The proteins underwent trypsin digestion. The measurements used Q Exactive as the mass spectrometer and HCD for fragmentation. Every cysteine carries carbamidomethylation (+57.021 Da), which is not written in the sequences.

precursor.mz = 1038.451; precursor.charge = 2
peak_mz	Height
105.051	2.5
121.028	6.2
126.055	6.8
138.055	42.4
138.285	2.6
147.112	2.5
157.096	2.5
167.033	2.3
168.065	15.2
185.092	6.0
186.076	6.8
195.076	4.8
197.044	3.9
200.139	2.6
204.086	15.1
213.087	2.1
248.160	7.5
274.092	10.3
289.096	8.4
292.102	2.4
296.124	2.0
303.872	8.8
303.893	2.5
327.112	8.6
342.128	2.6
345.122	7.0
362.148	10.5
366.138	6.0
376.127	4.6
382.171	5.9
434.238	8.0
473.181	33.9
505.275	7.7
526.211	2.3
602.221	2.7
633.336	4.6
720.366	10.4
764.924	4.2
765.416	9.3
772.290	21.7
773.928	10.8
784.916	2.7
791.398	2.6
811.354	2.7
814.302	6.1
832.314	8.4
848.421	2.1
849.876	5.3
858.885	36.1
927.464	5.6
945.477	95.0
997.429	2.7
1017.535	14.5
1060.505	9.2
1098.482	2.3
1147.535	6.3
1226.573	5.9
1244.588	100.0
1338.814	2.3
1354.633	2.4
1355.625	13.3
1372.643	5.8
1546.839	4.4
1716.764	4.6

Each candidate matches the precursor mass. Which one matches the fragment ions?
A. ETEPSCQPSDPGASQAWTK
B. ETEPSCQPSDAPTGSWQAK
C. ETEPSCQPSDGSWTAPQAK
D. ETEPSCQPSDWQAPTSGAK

Option: A; peptide: ETEPSCQPSDPGASQAWTK. Matching b and y ions: 16 for A, 9 for B, 9 for C and 9 for D.

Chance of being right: 0.99
Peak labels: {"y1": 147.11, "int PS-CO": 157.10, "int PS": 185.09, "b2-H2O": 213.09, "y2": 248.16, "int CQ": 289.10, "int PSC-H2O": 327.11, "b3-H2O": 342.13, "int PSC": 345.12, "int SCQ": 376.13, "y3": 434.24, "int PSCQ": 473.18, "y4": 505.28, "b5-H2O": 526.21, "y5": 633.34, "y6": 720.37, "y7": 791.40, "b7-H2O": 814.30, "b7": 832.31, "y8": 848.42, "y16-H2O^2+": 849.88, "y16^2+": 858.89, "y9-H2O": 927.46, "y9": 945.48, "y10": 1060.51, "y11": 1147.54, "y12-H2O": 1226.57, "y12": 1244.59, "y13-H2O": 1354.63, "y13-NH3": 1355.63, "y13": 1372.64, "y16": 1716.76}